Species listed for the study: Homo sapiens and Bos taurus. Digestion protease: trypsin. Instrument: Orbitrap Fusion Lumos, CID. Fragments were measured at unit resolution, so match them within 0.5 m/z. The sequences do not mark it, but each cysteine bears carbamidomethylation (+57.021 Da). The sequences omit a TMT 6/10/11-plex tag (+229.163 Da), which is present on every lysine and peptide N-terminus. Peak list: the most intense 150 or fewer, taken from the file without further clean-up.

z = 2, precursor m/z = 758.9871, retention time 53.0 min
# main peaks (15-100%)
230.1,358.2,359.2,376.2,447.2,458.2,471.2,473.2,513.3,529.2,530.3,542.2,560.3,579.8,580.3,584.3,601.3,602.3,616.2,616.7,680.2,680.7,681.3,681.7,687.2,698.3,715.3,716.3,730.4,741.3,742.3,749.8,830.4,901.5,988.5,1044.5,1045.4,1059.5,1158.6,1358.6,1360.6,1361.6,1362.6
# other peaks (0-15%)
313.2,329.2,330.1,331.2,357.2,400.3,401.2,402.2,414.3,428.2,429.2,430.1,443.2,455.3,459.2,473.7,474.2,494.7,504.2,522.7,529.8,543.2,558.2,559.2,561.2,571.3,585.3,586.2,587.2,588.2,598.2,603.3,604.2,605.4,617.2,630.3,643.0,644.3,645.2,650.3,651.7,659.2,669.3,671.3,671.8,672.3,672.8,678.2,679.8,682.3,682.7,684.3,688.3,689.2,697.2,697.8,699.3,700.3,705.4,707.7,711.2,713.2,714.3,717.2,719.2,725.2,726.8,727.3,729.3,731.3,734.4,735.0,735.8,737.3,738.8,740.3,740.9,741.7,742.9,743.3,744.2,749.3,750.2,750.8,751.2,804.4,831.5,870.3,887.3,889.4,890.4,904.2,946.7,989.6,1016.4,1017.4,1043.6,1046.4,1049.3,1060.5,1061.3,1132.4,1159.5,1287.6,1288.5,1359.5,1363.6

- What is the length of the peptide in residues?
  The peptide has 8 residues.

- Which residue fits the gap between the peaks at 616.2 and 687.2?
  The gap equals 71.0 and corresponds to alanine (A), which has a residue mass of 71.0.

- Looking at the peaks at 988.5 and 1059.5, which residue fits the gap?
  The step is 71.0; alanine (A) has residue mass 71.0 and matches it.

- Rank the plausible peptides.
  EVASAKPK
Estimated confidence: very high, 99%

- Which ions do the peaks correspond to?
  358.2: y1-18
376.2: y1
430.1: a2
455.3: y2-18
458.2: b2
459.2: b2 13C
473.2: y2
529.2: b3
579.8: y7^2
598.2: b4-18
616.2: b4
669.3: b5-18
687.2: b5
688.3: b5 13C
749.8: parent-18^2
830.4: y3
831.5: y3 13C
901.5: y4
988.5: y5
989.6: y5 13C
1044.5: b6
1045.4: b6 13C
1059.5: y6
1060.5: y6 13C
1158.6: y7
1159.5: y7 13C